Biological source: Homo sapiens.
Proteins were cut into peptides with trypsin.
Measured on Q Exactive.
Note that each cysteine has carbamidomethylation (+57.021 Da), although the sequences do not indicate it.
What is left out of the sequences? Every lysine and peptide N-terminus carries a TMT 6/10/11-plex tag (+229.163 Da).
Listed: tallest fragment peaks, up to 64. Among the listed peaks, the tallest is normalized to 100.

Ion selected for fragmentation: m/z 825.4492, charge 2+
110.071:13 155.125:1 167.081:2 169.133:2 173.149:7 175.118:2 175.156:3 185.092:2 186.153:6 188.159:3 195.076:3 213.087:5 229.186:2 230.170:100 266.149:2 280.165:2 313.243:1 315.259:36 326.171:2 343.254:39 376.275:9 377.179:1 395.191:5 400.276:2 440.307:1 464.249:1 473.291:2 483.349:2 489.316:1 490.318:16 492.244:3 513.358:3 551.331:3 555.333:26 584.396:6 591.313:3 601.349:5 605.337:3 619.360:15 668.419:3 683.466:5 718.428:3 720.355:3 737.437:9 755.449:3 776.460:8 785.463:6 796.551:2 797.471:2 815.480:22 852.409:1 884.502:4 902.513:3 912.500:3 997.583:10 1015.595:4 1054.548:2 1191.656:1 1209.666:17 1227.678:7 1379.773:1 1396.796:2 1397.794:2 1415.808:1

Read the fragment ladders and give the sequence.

The precursor sits at m/z 825.4492 with charge 2+, so the neutral mass is 1648.884 Da.

In the y series, reading runs from the C-terminus and begins at water plus a proton (19.018):
y1 376.275: +357.257 = K(+229.16)
y2 490.318: +114.043 = N
y3 619.360: +129.042 = E
y4 718.428: +99.068 = V
y5 815.480: +97.052 = P
Interval from the last y ion to the full peptide (MH+): 834.41 = residues not identified by this step

b series, read from the N-terminus, starting from a proton (1.007):
b1 343.254: +342.247 = L/I with the terminal +229.16
b2 440.307: +97.053 = P
b3 555.333: +115.026 = D
b4 668.419: +113.086 = L/I

The complement of y 815.480 lies 167.00 from b 668.419: S(+79.97)

The spectrum is assigned to LPDLS(+79.97)PVENK, calculated mass 1648.884 Da. These steps cannot tell L from I.

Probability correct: 99%
Peak assignments:
230.170	whole tag
343.254	b1
315.259	a1
555.333	b3
815.480	y5
1209.666	y9-98
490.318	y2
619.360	y3
997.583	y7-98
737.437	b5-98
376.275	y1
776.460	precursor-98^2+
213.087	PD internal
601.349	y3-18
884.502	y6-98
718.428	y4
668.419	b4
605.337	y9-98^2+
326.171	PDL internal
797.471	y5-18
473.291	y2-17
185.092	PD-28 internal
440.307	b2